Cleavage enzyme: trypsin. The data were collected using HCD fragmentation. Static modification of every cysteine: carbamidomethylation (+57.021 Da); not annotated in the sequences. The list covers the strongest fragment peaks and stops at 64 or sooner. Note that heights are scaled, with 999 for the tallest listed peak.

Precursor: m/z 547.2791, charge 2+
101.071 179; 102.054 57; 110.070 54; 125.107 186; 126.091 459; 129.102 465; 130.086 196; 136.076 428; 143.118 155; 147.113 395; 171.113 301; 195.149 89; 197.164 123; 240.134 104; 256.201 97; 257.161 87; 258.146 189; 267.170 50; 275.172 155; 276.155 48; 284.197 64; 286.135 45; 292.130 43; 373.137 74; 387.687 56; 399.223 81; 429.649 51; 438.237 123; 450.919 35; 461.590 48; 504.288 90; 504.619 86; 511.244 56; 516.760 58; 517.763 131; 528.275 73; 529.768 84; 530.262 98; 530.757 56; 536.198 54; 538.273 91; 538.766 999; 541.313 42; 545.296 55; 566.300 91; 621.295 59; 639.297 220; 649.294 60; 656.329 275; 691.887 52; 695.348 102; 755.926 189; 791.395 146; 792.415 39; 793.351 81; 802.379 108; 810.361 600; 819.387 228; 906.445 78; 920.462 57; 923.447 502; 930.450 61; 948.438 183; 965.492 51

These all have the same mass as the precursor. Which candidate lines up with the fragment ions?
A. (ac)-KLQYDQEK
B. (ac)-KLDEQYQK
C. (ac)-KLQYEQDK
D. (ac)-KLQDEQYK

Option B: (ac)-KLDEQYQK.

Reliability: near certain
Identified fragments: 101.071 = immonium Q, 102.054 = immonium E, 129.102 = y1-H2O, 130.086 = y1-NH3, 136.076 = immonium Y, 143.118 = a1, 147.113 = y1, 171.113 = b1, 256.201 = a2, 257.161 = y2-H2O, 258.146 = y2-NH3, 267.170 = b2-NH3, 275.172 = y2, 284.197 = b2, 292.130 = int. QY, 373.137 = int. DEQ, 399.223 = b3, 438.237 = y3, 511.244 = b4-NH3, 528.275 = b4, 536.198 = int. DEQY, 538.273 = precursor-H2O(2+), 538.766 = precursor-NH3(2+), 566.300 = y4, 639.297 = b5-NH3, 656.329 = b5, 791.395 = a6, 810.361 = y6, 819.387 = b6, 923.447 = y7